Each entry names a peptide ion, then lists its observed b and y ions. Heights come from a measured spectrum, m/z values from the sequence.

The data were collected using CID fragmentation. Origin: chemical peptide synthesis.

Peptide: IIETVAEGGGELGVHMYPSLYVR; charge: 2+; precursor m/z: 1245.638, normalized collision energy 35
356.2180	6 = b3
437.2507	47 = y3
457.2657	16 = b4
550.3348	30 = y4
556.3341	12 = b5
627.3712	20 = b6
637.3668	34 = y5
661.3397	10 = y11^2+
734.4196	981 = y6
756.4138	26 = b7
782.4030	11 = y13^2+
797.4007	20 = b16^2+
810.9138	20 = y14^2+
813.4352	12 = b8
839.4245	23 = y15^2+
867.9352	136 = y16^2+
870.4567	35 = b9
897.4828	736 = y7
927.4587	32 = b18^2+
927.4782	32 = b10
932.4565	47 = y17^2+
967.9751	156 = y18^2+
1017.5093	57 = y19^2+
1028.5233	474 = y8
1056.5208	69 = b11
1068.0331	238 = y20^2+
1109.0485	16 = b21^2+
1132.5544	153 = y21^2+
1158.5826	19 = b22^2+
1165.5823	999 = y9
1169.6049	49 = b12
1189.0964	34 = y22^2+
1226.6263	39 = b13
1264.6506	101 = y10
1321.6721	484 = y11
1325.6947	58 = b14
1434.7562	403 = y12
1462.7537	305 = b15
1563.7988	70 = y13
1593.7941	436 = b16
1620.8203	122 = y14
1677.8418	149 = y15
1734.8632	524 = y16
1756.8574	726 = b17
1853.9102	18 = b18
1863.9058	165 = y17
1934.9429	212 = y18
1940.9423	20 = b19

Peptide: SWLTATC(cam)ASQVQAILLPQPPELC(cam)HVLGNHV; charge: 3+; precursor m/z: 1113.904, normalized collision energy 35
319.6847	4 = y6^2+
369.1881	11 = y3
387.2027	30 = b3
388.2141	5 = y7^2+
426.2096	34 = y4
468.2294	4 = y8^2+
488.2504	26 = b4
524.7715	8 = y9^2+
539.2936	26 = y5
559.2875	26 = b5
589.2928	5 = y10^2+
637.8192	36 = y11^2+
638.3621	30 = y6
660.3351	27 = b6
686.3455	999 = y12^2+
750.3748	39 = y13^2+
775.4210	41 = y7
820.3658	39 = b7
855.4432	840 = y15^2+
891.4029	49 = b8
911.9853	334 = y16^2+
935.4516	27 = y8
968.5273	195 = y17^2+
978.4349	30 = b9
1004.0458	51 = y18^2+
1048.5356	70 = y9
1068.0752	218 = y19^2+
1106.4935	4 = b10
1117.6094	10 = y20^2+
1177.5782	15 = y10
1181.6387	94 = y21^2+
1205.5619	75 = b11
1225.1547	516 = y22^2+
1274.6310	56 = y11
1333.6205	78 = b12
1351.6750	11 = b24^2+
1371.6838	251 = y12
1401.2094	14 = b25^2+
1404.6576	62 = b13
1457.7513	14 = b26^2+
1499.7423	87 = y13
1517.7417	98 = b14
1533.7968	140 = y28^2+
1596.7952	295 = y14
1611.8130	8 = b29^2+
1626.8364	7 = y29^2+
1630.8258	140 = b15
1709.8792	32 = y15
1743.9098	289 = b16
1822.9633	18 = y16
1840.9625	5 = b17
1936.0474	5 = y17
1969.0211	58 = b18

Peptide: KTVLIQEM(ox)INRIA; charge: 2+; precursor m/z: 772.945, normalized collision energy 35
230.1499	10 = b2
329.2183	25 = b3
342.2262	13 = b6^2+
359.2401	43 = y3
367.2049	207 = y6^2+
406.7475	6 = b7^2+
442.3024	201 = b4
473.2831	158 = y4
480.2652	478 = b8^2+
552.2975	142 = y9^2+
555.3865	310 = b5
586.3671	124 = y5
658.3738	59 = y11^2+
671.8792	999 = b11^2+
683.4450	791 = b6
728.4213	908 = b12^2+
733.4025	242 = y6
812.4876	94 = b7
862.4451	162 = y7
959.5230	60 = b8
990.5037	490 = y8
1072.6071	97 = b9
1103.5878	292 = y9
1186.6500	56 = b10
1216.6719	176 = y10
1315.7402	107 = y11
1342.7511	6 = b11
1416.7880	88 = y12

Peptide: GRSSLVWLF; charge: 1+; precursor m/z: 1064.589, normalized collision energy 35
301.1619	8 = b3
388.1939	44 = b4
465.2496	19 = y3
501.2780	76 = b5
564.3181	15 = y4
600.3464	177 = b6
677.4021	7 = y5
764.4341	19 = y6
786.4257	326 = b7
851.4662	12 = y7
899.5098	999 = b8
1007.5673	45 = y8

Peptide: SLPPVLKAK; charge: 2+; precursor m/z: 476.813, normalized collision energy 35
147.1128	2 = y1
201.1234	23 = b2
218.1499	1 = y2
230.1681	1 = y4^2+
298.1761	4 = b3
328.2287	7 = y6^2+
346.2449	2 = y3
368.2418	113 = b7^2+
376.7551	999 = y7^2+
403.7604	1 = b8^2+
433.2971	4 = y8^2+
459.3289	11 = y4
494.2973	1 = b5
558.3973	2 = y5
607.3813	3 = b6
655.4501	31 = y6
735.4763	2 = b7
752.5029	106 = y7
806.5134	4 = b8
865.5870	1 = y8

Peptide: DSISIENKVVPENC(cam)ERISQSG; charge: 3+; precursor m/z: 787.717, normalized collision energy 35
291.1299	13 = y3
316.1503	11 = b3
324.1772	12 = y6^2+
378.1619	26 = y4
403.1823	11 = b4
444.2271	32 = b8^2+
491.2460	41 = y5
493.7613	99 = b9^2+
516.2664	27 = b5
543.2955	168 = b10^2+
590.2566	13 = y10^2+
638.7830	999 = y11^2+
645.3090	39 = b6
647.3471	18 = y6
656.3432	74 = b12^2+
688.3171	135 = y12^2+
713.3646	197 = b13^2+
737.8514	51 = y13^2+
759.3519	298 = b7
776.3897	72 = y7
793.3799	2 = b14^2+
858.9203	36 = y15^2+
887.4469	46 = b8
935.9518	165 = b16^2+
936.4203	165 = y8
979.9836	78 = y17^2+
986.5153	151 = b9
992.4938	353 = b17^2+
1023.4996	170 = y18^2+
1036.0099	120 = b18^2+
1050.4633	47 = y9
1085.5837	523 = b10
1100.0392	329 = b19^2+
1123.5577	4 = y20^2+
1143.5552	11 = b20^2+
1179.5059	14 = y10
1182.6365	6 = b11
1276.5586	183 = y11
1311.6791	4 = b12

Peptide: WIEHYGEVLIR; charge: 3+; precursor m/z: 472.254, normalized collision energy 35
175.1190	55 = y1
201.1472	107 = y3^2+
250.6814	154 = y4^2+
288.2030	350 = y2
300.1707	120 = b2
315.2027	6 = y5^2+
343.7134	18 = y6^2+
365.1714	43 = b5^2+
393.6821	31 = b6^2+
401.2871	723 = y3
425.2451	246 = y7^2+
429.2133	18 = b3
458.2034	189 = b7^2+
493.7745	168 = y8^2+
500.3555	358 = y4
507.7376	148 = b8^2+
558.2958	999 = y9^2+
564.2797	61 = b9^2+
566.2722	77 = b4
614.8379	829 = y10^2+
629.3981	99 = y5
686.4196	142 = y6
729.3355	16 = b5
786.3569	11 = b6
849.4828	46 = y7
915.3995	82 = b7
986.5418	1 = y8
1014.4680	31 = b8
1115.5844	1 = y9
1127.5520	2 = b9

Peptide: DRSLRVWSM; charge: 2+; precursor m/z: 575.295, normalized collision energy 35
236.6293	1 = b4^2+
237.0903	28 = y2
272.1353	14 = b2
314.6799	32 = b5^2+
339.6732	1 = y5^2+
359.1674	6 = b3
364.2141	8 = b6^2+
396.2153	1 = y6^2+
423.1697	7 = y3
439.7313	2 = y7^2+
457.2538	25 = b7^2+
472.2514	9 = b4
500.7698	47 = b8^2+
517.7819	999 = y8^2+
522.2381	6 = y4
628.3525	6 = b5
678.3392	10 = y5
727.4210	2 = b6
791.4233	17 = y6
878.4553	63 = y7
913.5002	1 = b7
1000.5323	2 = b8
1034.5564	1 = y8